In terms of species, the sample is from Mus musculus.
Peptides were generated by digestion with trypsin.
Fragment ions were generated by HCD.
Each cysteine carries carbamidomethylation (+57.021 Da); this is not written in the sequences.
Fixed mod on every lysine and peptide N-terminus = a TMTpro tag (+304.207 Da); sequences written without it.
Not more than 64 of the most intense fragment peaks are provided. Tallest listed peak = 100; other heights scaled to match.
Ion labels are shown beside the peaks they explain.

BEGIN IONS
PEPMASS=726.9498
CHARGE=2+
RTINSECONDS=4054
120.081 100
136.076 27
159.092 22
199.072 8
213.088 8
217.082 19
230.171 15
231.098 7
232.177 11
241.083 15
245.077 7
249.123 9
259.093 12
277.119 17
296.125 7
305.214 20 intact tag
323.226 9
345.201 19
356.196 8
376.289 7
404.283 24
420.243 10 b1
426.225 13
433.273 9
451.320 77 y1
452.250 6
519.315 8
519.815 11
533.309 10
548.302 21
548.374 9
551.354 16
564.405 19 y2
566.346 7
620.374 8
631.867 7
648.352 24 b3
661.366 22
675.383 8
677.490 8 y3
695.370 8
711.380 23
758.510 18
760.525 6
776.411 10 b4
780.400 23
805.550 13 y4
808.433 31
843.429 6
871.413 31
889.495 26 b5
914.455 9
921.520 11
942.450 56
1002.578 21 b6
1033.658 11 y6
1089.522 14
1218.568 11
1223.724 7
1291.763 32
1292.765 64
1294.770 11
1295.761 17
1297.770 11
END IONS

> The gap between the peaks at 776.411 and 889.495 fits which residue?
Measured gap 113.084 versus residue mass 113.084: a match to leucine or isoleucine (L/I).

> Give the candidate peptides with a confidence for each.
DLDQLIK - highly likely, 95%